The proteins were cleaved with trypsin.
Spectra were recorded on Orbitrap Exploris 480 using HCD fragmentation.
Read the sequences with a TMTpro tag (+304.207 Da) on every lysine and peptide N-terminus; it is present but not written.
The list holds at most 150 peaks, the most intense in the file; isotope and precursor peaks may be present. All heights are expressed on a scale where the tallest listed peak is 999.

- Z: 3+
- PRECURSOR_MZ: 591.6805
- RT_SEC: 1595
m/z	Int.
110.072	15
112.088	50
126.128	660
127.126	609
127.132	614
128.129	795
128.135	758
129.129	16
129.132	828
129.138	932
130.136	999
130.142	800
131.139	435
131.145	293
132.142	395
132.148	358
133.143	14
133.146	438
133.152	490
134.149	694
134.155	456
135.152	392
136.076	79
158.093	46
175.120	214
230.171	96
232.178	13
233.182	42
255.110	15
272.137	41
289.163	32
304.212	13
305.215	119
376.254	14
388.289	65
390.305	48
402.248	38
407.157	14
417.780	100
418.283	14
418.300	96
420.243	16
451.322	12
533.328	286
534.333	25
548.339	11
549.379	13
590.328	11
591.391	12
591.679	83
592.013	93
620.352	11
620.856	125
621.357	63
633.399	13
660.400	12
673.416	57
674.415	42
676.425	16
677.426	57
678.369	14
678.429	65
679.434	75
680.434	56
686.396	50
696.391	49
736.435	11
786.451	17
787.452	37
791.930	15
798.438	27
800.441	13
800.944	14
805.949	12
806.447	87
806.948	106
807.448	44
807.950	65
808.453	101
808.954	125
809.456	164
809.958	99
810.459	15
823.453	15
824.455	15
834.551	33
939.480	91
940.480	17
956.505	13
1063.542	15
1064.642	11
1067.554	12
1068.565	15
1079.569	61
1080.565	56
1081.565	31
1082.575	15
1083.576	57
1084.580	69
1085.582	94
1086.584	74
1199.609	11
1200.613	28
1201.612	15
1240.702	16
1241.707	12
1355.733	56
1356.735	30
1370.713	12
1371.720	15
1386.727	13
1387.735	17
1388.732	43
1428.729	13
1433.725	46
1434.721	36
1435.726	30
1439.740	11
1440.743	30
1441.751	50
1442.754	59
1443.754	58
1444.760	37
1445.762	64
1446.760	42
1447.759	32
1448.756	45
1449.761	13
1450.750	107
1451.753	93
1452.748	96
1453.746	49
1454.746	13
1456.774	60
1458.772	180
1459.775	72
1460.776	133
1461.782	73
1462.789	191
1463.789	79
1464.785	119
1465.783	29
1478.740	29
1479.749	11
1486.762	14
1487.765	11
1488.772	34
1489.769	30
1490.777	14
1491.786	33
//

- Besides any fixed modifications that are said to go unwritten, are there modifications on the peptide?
  The answer is no.

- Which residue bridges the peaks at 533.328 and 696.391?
  The gap is 163.063, which matches tyrosine (Y), residue mass 163.063.

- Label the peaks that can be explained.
  - 175.120: y1
- 289.163: y2
- 402.248: y3
- 834.551: y4
- 417.780: y4^2+
- 1240.702: y7
- 620.856: y7^2+
- 1355.733: y8
- 678.369: y8^2+
- 418.300: b1
- 533.328: b2
- 696.391: b3
- 939.480: b5
- 686.396: b6^2+
- 158.093: y1-NH3
- 272.137: y2-NH3
- 806.447: b4-H2O
- 390.305: a1
- 591.679: parent^3+
- 407.157: internal DYQ
- 112.088: Imm-R-NH3
- 136.076: Imm-Y
- 305.215: cleaved tag
- 126.128: tag reporter
- 127.126: tag reporter
- 127.132: tag reporter
- 128.129: tag reporter
- 128.135: tag reporter
- 129.129: tag reporter
- 129.132: tag reporter
- 129.138: tag reporter
- 130.136: tag reporter
- 130.142: tag reporter
- 131.139: tag reporter
- 131.145: tag reporter
- 132.142: tag reporter
- 132.148: tag reporter
- 133.143: tag reporter
- 133.146: tag reporter
- 133.152: tag reporter
- 134.149: tag reporter
- 134.155: tag reporter
- 135.152: tag reporter
- 418.283: y4^2+ 13C
- 534.333: b2 13C
- 592.013: parent^3+ 13C
- 621.357: y7^2+ 13C
- 807.448: b4-H2O 13C
- 940.480: b5 13C
- 1241.707: y7 13C
- 1356.735: y8 13C

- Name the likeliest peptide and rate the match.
  IDYQDKLNR
Confidence: almost certain, 99%